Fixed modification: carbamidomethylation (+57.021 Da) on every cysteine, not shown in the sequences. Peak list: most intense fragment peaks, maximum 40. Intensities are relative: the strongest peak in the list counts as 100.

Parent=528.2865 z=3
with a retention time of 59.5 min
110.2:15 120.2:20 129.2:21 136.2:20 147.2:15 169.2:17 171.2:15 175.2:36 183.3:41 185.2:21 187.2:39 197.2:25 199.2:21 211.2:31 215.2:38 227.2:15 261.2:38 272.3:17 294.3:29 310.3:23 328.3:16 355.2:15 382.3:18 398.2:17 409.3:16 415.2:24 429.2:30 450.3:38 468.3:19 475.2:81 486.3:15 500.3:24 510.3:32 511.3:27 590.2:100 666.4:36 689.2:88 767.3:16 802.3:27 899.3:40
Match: ITLGTPTPIVDGGADR (prob. 99%)
Modifications: none | Molecular formula: C68H115N19O24 | Precursor error: +0.9 ppm | Intensity explained: 54% | From protein: Virion structural protein (SPN3US_0141, G5DEN4) | Position in protein: 30-45 | Protein's organism: Salmonella phage
Fragment ions: 175.2 is y1, 187.2 is a2, 197.2 is b2-H2O, 215.2 is b2, 310.3 is b3-H2O, 328.3 is b3, 382.3 is b8-H2O(2+), 450.3 is y9(2+), 468.3 is b5-H2O, 475.2 is y5, 486.3 is b5, 590.2 is y6, 666.4 is b7-H2O, 689.2 is y7, 802.3 is y8, 899.3 is y9

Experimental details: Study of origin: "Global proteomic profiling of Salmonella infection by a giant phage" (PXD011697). Organism: Salmonella phage SPN3US. The sample: material: cells; medium: M9CA medium with glucose. For digestion, trypsin was used. The spectra were recorded on Orbitrap Fusion Lumos. MS2 resolution: low (0.5 m/z tolerance).